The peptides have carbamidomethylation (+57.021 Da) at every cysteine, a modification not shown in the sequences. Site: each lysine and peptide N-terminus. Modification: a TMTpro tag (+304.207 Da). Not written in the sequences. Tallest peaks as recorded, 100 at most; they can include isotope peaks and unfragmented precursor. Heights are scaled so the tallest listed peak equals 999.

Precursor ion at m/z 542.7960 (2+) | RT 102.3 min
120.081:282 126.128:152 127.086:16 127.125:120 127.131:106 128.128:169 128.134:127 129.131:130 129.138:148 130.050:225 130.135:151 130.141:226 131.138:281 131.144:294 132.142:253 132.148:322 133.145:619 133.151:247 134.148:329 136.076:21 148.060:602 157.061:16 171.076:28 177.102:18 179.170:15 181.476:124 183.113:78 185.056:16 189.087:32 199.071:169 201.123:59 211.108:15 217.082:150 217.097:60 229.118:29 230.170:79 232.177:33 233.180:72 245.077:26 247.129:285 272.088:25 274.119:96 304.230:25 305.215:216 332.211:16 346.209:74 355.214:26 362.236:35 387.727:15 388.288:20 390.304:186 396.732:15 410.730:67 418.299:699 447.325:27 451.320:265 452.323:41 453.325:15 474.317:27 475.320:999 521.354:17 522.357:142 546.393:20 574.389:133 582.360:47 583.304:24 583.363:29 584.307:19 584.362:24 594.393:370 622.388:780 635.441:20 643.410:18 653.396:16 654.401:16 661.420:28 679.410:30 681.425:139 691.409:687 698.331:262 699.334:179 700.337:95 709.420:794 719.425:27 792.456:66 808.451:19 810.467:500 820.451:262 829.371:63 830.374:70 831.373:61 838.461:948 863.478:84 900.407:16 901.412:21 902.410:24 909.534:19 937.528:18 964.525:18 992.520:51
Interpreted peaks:
148.060	y1
247.129	y2
418.299	b1
475.320	b2
622.388	b3
709.420	b4
838.461	b5
937.528	b6
130.050	y1-H2O
229.118	y2-H2O
691.409	b4-H2O
820.451	b5-H2O
390.304	a1
447.325	a2
594.393	a3
681.425	a4
810.467	a5
909.534	a6
189.087	SE-CO internal
199.071	SE-H2O internal
217.082	SE internal
120.081	imm(F)
305.215	tag ion
126.128	tag reporter
127.125	tag reporter
127.131	tag reporter
128.128	tag reporter
128.134	tag reporter
129.131	tag reporter
129.138	tag reporter
130.135	tag reporter
130.141	tag reporter
131.138	tag reporter
131.144	tag reporter
132.142	tag reporter
132.148	tag reporter
133.145	tag reporter
133.151	tag reporter
134.148	tag reporter
ID: LGFSEVE
Confidence in the match: 95%
Also possible: n/a
PTMs: only the fixed ones; Calculated mass: 1083.5773 Da; Mass error: +0.2 ppm; Explained intensity: 80%; Bonds covered: 6 of 6; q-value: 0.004; Order not shown by the fragments: none

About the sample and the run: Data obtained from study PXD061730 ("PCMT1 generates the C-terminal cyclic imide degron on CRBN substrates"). Species in the dataset: Homo sapiens and Mus musculus. The study tests whether the enzyme PCMT1 forms the C-terminal cyclic imide degron recognised by cereblon (CRBN), and how PCMT1 and CRBN regulate substrates such as GLUL and PPA1. The deposited runs are high-pH fractions of one TMT-multiplexed proteome of hippocampus from wild-type and Crbn knockout mice, with 4 mice per genotype. Sample conditions: run type: fraction series; material: hippocampus; tmt channels: wild type and Crbn knockout mice (4 each); fraction: 4. Peptides were generated by digestion with trypsin. Acquired on Orbitrap Eclipse with HCD.